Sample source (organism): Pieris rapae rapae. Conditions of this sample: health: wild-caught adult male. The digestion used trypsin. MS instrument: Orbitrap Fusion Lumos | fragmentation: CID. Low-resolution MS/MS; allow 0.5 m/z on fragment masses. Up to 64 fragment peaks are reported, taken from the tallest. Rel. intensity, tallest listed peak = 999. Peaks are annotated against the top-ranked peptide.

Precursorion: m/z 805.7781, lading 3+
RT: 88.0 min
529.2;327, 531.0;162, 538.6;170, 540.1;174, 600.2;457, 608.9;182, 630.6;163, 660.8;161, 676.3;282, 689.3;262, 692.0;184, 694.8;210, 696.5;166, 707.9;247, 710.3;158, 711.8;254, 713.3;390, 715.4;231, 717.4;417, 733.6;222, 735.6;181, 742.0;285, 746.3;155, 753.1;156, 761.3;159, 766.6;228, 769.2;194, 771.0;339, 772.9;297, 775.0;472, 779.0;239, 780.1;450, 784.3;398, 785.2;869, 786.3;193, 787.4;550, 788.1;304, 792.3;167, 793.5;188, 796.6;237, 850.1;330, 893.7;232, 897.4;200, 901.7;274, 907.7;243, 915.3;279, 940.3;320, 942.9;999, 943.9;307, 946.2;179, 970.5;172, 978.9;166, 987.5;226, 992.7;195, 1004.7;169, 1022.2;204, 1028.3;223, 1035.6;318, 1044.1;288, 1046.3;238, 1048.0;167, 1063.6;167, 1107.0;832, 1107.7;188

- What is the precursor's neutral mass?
  Applying (m/z − 1.00728) × 3 yields 2414.312 Da.

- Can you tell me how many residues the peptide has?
  Peptide length = 25 residues.

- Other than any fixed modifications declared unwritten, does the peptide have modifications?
  No, nothing to report.

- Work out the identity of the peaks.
  529.2 y5 | 600.2 y6 +A | 713.3 y7 +L | 784.3 y8 +A | 970.5 y10 +SV | 792.3 y17++ | 608.9 b12++ | 694.8 b14++ +DG | 987.5 b21++ | 1044.1 b22++ +L

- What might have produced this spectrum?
  LGKSFVVTDVVADGGSVALASLGPR
How sure: 99%

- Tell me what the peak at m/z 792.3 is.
  It is y17++ at m/z 792.3: the last 17 residues (DVVADGGSVALASLGPR), charge 2+.